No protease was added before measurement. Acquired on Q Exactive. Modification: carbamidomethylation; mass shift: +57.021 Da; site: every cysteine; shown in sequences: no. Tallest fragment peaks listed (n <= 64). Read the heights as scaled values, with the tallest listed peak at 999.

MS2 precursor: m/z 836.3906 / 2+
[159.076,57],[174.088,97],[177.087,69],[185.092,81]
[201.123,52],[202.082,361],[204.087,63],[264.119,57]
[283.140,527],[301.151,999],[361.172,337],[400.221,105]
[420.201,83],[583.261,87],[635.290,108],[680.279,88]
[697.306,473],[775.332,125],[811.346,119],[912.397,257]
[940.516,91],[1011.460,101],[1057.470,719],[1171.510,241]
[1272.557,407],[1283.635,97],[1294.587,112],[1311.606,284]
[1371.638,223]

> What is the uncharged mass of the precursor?
Subtract 1.00728 from the m/z and multiply the result by 2: 1670.767 Da.

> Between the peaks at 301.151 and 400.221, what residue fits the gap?
The distance between the peaks is 99.070, which fits the residue mass of valine (V), 99.068.

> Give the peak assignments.
y2: 177.087
y3: 264.119
y4: 361.172
y7: 775.332
y10: 1057.470
y11: 1171.510
y12: 1272.557
y13: 1371.638
b2: 202.082
b3: 301.151
b4: 400.221
b12: 1311.606
y2-H2O: 159.076
b3-H2O: 283.140
b12-NH3: 1294.587
a2: 174.088
int(PS): 185.092
int(VT): 201.123
int(PQGH): 420.201
int(PQGHY): 583.261
int(PQGHYN): 697.306

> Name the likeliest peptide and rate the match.
NSVVTNPQGHYNPSTG (99%)